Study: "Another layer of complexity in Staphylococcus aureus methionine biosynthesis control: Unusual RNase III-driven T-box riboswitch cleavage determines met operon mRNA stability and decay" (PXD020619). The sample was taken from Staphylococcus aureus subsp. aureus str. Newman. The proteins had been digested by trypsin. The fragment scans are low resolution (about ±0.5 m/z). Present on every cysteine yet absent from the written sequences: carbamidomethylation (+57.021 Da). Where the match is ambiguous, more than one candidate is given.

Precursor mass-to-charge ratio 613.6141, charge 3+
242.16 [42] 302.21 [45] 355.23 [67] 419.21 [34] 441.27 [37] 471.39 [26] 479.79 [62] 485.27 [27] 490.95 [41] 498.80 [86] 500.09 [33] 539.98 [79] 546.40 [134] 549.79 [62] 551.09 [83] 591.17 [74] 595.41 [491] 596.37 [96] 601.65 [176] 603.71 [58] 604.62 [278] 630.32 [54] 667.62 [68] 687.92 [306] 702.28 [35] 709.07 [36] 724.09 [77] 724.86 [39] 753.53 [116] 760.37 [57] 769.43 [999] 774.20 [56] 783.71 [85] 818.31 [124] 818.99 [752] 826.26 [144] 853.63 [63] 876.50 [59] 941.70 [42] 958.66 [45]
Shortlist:
1. SDVYDGMLYDAPDHLK | 90%
Elemental formula: C81H119N19O28S | Calculated mass: 1837.8193 Da | Share of listed intensity explained: 52% | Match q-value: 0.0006 | Source protein: mevalonate kinase (mvaK1, A0A0H3KEQ1)
Fragment assignments: 958.66 y8+; 479.79 y8++; 601.65 y10++; 630.32 y11++; 687.92 y12++; 769.43 y13++; 818.99 y14++; 546.40 y14+++; 876.50 y15++; 302.21 b3+; 441.27 b8++; 242.16 y2-H2O+